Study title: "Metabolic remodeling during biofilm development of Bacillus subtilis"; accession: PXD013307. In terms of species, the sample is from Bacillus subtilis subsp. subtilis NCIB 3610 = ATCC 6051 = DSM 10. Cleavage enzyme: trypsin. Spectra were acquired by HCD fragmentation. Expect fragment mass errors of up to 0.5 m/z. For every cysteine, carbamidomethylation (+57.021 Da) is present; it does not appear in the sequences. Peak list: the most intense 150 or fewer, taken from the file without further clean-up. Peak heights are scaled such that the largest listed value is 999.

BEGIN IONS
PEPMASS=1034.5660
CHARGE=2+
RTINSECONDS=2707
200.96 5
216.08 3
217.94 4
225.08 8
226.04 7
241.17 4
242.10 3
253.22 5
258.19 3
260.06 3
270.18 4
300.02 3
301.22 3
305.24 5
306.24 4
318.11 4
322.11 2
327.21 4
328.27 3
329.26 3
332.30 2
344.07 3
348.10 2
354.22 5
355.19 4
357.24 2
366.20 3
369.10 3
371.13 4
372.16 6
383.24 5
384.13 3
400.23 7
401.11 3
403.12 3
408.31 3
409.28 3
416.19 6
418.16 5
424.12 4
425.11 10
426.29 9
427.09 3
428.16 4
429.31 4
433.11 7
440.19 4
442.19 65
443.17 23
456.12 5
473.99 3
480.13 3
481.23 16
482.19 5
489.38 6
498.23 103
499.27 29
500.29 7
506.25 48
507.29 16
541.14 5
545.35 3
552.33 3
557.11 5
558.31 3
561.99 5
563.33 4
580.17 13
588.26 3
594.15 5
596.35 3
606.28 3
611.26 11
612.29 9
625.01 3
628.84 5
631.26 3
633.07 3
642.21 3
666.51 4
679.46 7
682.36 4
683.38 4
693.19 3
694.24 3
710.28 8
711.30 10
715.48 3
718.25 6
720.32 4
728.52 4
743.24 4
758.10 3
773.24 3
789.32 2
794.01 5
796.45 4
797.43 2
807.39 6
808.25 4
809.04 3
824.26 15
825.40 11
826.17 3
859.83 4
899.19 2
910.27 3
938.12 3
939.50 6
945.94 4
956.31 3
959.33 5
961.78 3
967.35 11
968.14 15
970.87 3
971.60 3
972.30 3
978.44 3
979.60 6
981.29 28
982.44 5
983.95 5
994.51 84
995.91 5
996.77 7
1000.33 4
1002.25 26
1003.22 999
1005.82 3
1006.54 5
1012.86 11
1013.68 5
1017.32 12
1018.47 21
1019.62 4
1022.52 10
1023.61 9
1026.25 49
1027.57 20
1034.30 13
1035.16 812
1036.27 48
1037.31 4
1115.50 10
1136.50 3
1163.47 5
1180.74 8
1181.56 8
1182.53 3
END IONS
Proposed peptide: RLIDIVNPTPQTVDALM[Oxidation]R
P(correct): 0.90
Mass error: +1.3 ppm | Taxon: Bacillus subtilis
Peak identities: b4 at 498.23, b4 isotope at 499.27, y4 at 506.25, y4 isotope at 507.29, a9 at 994.51